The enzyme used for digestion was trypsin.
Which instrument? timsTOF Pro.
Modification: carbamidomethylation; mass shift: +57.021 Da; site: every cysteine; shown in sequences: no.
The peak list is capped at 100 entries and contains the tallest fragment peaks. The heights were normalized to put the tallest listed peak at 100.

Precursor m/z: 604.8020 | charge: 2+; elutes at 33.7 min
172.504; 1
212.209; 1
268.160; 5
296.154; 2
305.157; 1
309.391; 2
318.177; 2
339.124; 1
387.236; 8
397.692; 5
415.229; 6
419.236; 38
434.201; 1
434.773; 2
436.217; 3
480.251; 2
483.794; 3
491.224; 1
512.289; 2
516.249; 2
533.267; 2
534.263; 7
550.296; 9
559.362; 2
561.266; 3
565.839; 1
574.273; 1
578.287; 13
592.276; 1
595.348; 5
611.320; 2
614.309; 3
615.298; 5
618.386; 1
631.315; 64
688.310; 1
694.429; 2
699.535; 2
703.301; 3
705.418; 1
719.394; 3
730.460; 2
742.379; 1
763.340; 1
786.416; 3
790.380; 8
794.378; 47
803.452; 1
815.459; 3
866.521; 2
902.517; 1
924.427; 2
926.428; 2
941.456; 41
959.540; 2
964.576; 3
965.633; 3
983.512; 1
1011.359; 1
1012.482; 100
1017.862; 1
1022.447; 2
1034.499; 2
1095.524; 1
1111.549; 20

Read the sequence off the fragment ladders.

In neutral form, the 2+ precursor at m/z 604.8020 has a mass of 1207.589 Da.

In the y series, reading runs from the C-terminus and begins at water plus a proton (19.018):
y(n) 419.236: +400.218 = a stretch of undetermined residues
y(n) 534.263: +115.027 = D
y(n) 631.315: +97.052 = P
y(n) 794.378: +163.063 = Y
y(n) 1012.482: +218.104 = perhaps A + F (order unknown)
y(n) 1111.549: +99.067 = V
Step from the final y ion to the whole peptide (MH+): 97.05 = P

Reading from the N-terminal end, the b series starts at a proton (1.007):
b(n) 268.160: +267.153 = a stretch of undetermined residues
b(n) 415.229: +147.069 = F
b(n) 578.287: +163.058 = Y
b(n) 790.380: +212.093 = perhaps D + P (order unknown)
b(n) 1034.499: +244.119 = perhaps F + P, or L/I + M (order unknown)
Last b -> MH+ - H2O (whole peptide): 156.09 = R

The complement of y 1012.482 lies 71.04 from b 268.160: A

Partial sequence: PVAFYPD<244.119>R.

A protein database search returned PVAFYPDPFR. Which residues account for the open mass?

The gap of 244.119 is PF, calculated 244.121.
Calculated mass 1207.603 Da; observed 1207.589 Da.

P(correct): 99%
Marked peaks: 268.160 = b3, 305.157 = y2-NH3, 318.177 = int VAF, 387.236 = a4, 397.692 = y6++, 415.229 = b4, 419.236 = y3, 516.249 = y4-H2O, 534.263 = y4, 550.296 = a5, 578.287 = b5, 631.315 = y5, 790.380 = b7, 794.378 = y6, 924.427 = y7-NH3, 1012.482 = y8, 1034.499 = b9, 1111.549 = y9